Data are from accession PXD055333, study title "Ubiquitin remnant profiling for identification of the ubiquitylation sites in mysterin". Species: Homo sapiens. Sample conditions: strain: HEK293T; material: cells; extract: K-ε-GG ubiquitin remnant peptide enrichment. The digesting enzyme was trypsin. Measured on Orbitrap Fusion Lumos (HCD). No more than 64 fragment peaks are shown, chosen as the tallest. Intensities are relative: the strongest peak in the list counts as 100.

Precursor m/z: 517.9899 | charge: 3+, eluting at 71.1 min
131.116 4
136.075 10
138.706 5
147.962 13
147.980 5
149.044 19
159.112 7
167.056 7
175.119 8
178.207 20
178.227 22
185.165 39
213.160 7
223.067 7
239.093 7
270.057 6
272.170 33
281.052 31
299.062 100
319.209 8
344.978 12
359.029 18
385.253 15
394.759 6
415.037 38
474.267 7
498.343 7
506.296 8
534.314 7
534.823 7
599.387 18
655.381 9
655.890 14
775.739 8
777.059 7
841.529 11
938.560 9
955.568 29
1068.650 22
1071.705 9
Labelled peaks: 175.119 [y1 +R] | 272.170 [y2 +P] | 385.253 [y3 +I] | 498.343 [y4 +I] | 599.387 [y5 +T] | 841.529 [y6 +K(gg)] | 955.568 [y7 +N] | 1068.650 [y8 +I] | 534.823 [y8^2] | 213.160 [b2 +VL] | 938.560 [y7-NH3] | 185.165 [a2]
Candidate: VLSAIINK(gg)TIIPR
Confidence in the match: 99%
Theoretical neutral mass: 1550.9508 Da; Backbone bonds with an ion: 9 of 12; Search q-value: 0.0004; Source protein: Intron Large complex component GCFC2 (GCFC2, P16383); Protein positions: 549-561; Taxon: Homo sapiens; Order not fixed by the main ion series: V1-L2, S3-I5